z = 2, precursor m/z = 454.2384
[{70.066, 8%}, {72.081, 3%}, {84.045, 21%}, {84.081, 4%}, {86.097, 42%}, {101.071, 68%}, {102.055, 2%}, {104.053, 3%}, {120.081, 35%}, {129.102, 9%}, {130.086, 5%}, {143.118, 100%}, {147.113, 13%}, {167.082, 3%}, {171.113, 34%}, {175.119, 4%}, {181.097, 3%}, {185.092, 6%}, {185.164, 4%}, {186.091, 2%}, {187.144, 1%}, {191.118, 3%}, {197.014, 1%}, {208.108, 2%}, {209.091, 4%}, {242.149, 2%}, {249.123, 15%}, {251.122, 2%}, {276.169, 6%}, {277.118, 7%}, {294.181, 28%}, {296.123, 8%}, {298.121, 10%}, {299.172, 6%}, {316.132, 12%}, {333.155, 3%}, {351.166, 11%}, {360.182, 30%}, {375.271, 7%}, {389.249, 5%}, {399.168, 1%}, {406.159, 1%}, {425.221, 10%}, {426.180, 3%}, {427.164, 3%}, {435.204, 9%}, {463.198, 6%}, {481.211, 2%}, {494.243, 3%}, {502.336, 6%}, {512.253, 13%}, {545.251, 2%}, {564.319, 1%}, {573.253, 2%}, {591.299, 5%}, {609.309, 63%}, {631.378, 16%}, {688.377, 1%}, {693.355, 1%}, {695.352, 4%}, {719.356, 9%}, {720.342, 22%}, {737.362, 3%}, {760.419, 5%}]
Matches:
* GLQPSMFK (near certain, 99%)
Mods: none | Monoisotopic mass: 906.4633 Da | Precursor mass error: -1.2 ppm | Backbone bonds with an ion: 6 of 7 | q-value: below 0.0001 | Source protein: Ubiquitin carboxyl-terminal hydrolase (SMACR_09023, A0A8S8ZXH7) | Protein positions: 385-392 | Order not fixed by the main ion series: G1-L2
Peak labels:
[{70.066, 8%} [P immonium], {72.081, 3%} [?], {84.045, 21%} [Q-NH3 immonium], {84.081, 4%} [K-NH3 immonium], {86.097, 42%} [L/I immonium], {101.071, 68%} [Q immonium], {102.055, 2%} [?], {104.053, 3%} [M immonium], {120.081, 35%} [F immonium], {129.102, 9%} [y1-H2O], {130.086, 5%} [y1-NH3], {143.118, 100%} [a2], {147.113, 13%} [y1], {167.082, 3%} [int. PS-H2O], {171.113, 34%} [b2], {175.119, 4%} [?], {181.097, 3%} [?], {185.092, 6%} [int. PS], {185.164, 4%} [?], {186.091, 2%} [?], {187.144, 1%} [?], {191.118, 3%} [?], {197.014, 1%} [?], {208.108, 2%} [?], {209.091, 4%} [?], {242.149, 2%} [int. LQ], {249.123, 15%} [?], {251.122, 2%} [?], {276.169, 6%} [y2-H2O], {277.118, 7%} [?], {294.181, 28%} [y2], {296.123, 8%} [?], {298.121, 10%} [int. PSM-H2O], {299.172, 6%} [b3], {316.132, 12%} [int. PSM], {333.155, 3%} [?], {351.166, 11%} [?], {360.182, 30%} [y6-H2O^2+], {375.271, 7%} [?], {389.249, 5%} [?], {399.168, 1%} [?], {406.159, 1%} [?], {425.221, 10%} [y3], {426.180, 3%} [?], {427.164, 3%} [?], {435.204, 9%} [?], {463.198, 6%} [int. PSMF], {481.211, 2%} [?], {494.243, 3%} [y4-H2O], {502.336, 6%} [?], {512.253, 13%} [y4], {545.251, 2%} [?], {564.319, 1%} [?], {573.253, 2%} [?], {591.299, 5%} [y5-H2O], {609.309, 63%} [y5], {631.378, 16%} [?], {688.377, 1%} [?], {693.355, 1%} [?], {695.352, 4%} [?], {719.356, 9%} [y6-H2O], {720.342, 22%} [y6-NH3], {737.362, 3%} [y6], {760.419, 5%} [?]]

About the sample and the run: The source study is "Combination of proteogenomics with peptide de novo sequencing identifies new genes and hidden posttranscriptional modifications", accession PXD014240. Origin (species): Sordaria macrospora. Recorded for this sample: strain: R19027 (wild type); genotype: wild type; genome: PRJNA391581; material: mycelium; time: 7 days; medium: BMM liquid medium; method: trypsin digestion, pH 8. Proteins were cut into peptides with trypsin.